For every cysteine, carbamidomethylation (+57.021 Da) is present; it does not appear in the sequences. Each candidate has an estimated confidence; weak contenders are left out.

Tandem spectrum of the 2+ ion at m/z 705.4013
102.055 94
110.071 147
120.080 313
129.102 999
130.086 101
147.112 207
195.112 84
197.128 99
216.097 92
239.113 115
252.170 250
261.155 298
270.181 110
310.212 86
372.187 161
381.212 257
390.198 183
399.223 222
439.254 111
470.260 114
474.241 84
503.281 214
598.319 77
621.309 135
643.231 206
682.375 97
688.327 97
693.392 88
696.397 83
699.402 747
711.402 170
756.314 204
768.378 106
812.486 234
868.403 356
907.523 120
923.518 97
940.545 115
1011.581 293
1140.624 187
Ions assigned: 147.11 = y1 +K; 261.16 = y2 +N; 390.20 = y3 +E; 503.28 = y4 +I; 699.40 = y6 +PV; 812.49 = y7 +L; 940.55 = y8 +Q; 1011.58 = y9 +A; 1140.62 = y10 +E; 270.18 = b2 +(+27.99)-LK; 399.22 = b3 +E; 470.26 = b4 +A; 598.32 = b5 +Q; 711.40 = b6 +L; 907.52 = b8 +PV; 129.10 = y1-H2O; 130.09 = y1-NH3; 372.19 = y3-H2O; 682.38 = y6-NH3; 923.52 = y8-NH3; 252.17 = b2-H2O; 381.21 = b3-H2O; 693.39 = b6-H2O; 696.40 = parent-H2O^2; 197.13 = internal PV; 310.21 = internal LPV; 439.25 = internal PVIE; 102.06 = E immonium
Peptide: (+27.99)-LKEAQLPVIENK
Confidence: fairly confident, 90%
Monoisotopic mass: 1408.7926 Da
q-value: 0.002
Protein's organism: Mus musculus
Measured neutral mass: 1408.788 Da

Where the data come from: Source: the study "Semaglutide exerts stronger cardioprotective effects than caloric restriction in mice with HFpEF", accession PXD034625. Sampled organism(s): Mus musculus. The sample: material: blood plasma. Cleavage enzyme: trypsin. Tandem mass spectra were obtained by HCD.